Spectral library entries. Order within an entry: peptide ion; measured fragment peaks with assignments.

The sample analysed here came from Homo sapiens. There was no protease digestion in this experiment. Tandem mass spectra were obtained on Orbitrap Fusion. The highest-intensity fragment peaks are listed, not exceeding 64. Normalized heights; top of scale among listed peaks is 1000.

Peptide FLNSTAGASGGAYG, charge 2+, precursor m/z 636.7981
<pre>
91.054 [23],
119.049 [41],
120.081 [111] <imm(F)>,
136.076 [794] <imm(Y)>,
173.481 [65],
202.082 [65] <int. NS>,
207.112 [46],
222.076 [46],
233.165 [89] <a2>,
239.103 [381] <y2>,
245.125 [20],
261.160 [42] <b2>,
273.120 [50] <int. GASG>,
285.120 [22],
321.156 [21],
356.155 [23],
375.203 [35] <b3>,
383.167 [28],
391.162 [22],
401.178 [26],
408.189 [21],
424.183 [41] <y5>,
436.183 [48],
462.236 [21] <b4>,
511.215 [244] <y6>,
527.262 [28],
545.275 [26] <b5-H2O>,
563.283 [28] <b5>,
564.241 [52] <y7-H2O>,
590.278 [32],
595.595 [18],
598.299 [28],
616.309 [30] <b6-H2O>,
634.319 [62] <b6>,
639.274 [131] <y8>,
673.328 [18] <b7-H2O>,
691.342 [20] <b7>,
698.072 [24],
710.309 [68] <y9>,
726.359 [36],
727.350 [31],
744.366 [75] <b8-H2O>,
745.354 [94] <b8-NH3>,
762.378 [219] <b8>,
811.360 [29] <y10>,
831.402 [22] <b9-H2O>,
832.395 [20],
849.409 [72] <b9>,
888.416 [30] <b10-H2O>,
898.392 [19] <y11>,
910.412 [23],
927.429 [24],
945.439 [41] <b11-H2O>,
963.450 [117] <b11>,
998.468 [40],
999.457 [27],
1016.480 [119] <b12-H2O>,
1017.470 [170] <b12-NH3>,
1034.489 [1000] <b12>,
1169.558 [61] <a13>,
1197.554 [261] <b13>,
1241.907 [19],
1254.575 [194],
1272.582 [222] <precursor>
</pre>
Reliability: 0.99

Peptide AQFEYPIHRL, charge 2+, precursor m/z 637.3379
<pre>
89.071 [13],
120.081 [12] <imm(F)>,
183.076 [20] <b2-NH3>,
200.103 [41] <b2>,
277.119 [15],
425.263 [15] <y3>,
522.316 [17],
635.401 [104] <y5>,
798.463 [67] <y6>,
927.506 [47] <y7>,
961.489 [11],
1074.573 [124] <y8>,
1273.672 [1000] <precursor>
</pre>
Reliability: 0.99

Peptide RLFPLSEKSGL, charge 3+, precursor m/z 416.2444
<pre>
112.087 [28] <imm(R-NH3)>,
120.081 [174] <imm(F)>,
129.054 [24],
129.102 [345],
132.102 [24] <y1>,
136.075 [47],
146.529 [18],
146.559 [18],
146.567 [22],
146.575 [22],
146.583 [29],
146.590 [38],
146.598 [93],
146.606 [130],
146.624 [105],
146.632 [61],
146.639 [38],
146.648 [36],
146.655 [25],
146.663 [18],
146.670 [20],
146.678 [20],
147.065 [18],
157.108 [41],
173.128 [21] <int. LS-CO>,
183.149 [37],
189.087 [26] <int. SE-CO>,
201.124 [20] <int. LS>,
209.134 [21] <b3++>,
217.082 [22] <int. SE>,
225.171 [60],
240.134 [84],
242.198 [76] <a2>,
243.663 [40],
255.195 [31],
267.116 [21],
270.193 [187] <b2>,
273.206 [20],
300.206 [20],
310.666 [60] <y6++>,
345.177 [52] <int. SEK>,
372.240 [28],
389.266 [423] <a3>,
399.250 [25] <b3-H2O>,
399.347 [44],
404.250 [132] <y4>,
421.281 [19],
432.209 [49] <int. SEKS>,
485.274 [23],
489.231 [22],
509.805 [34],
514.314 [317] <b4>,
515.282 [22] <y5-H2O>,
533.294 [104] <y5>,
558.315 [23] <b10++>,
599.404 [66] <a5>,
602.314 [45] <y6-H2O>,
620.325 [1000] <y6>,
627.398 [183] <b5>,
731.397 [18],
733.409 [104] <y7>,
897.553 [53],
1228.706 [574],
1245.770 [30]
</pre>
Reliability: 0.99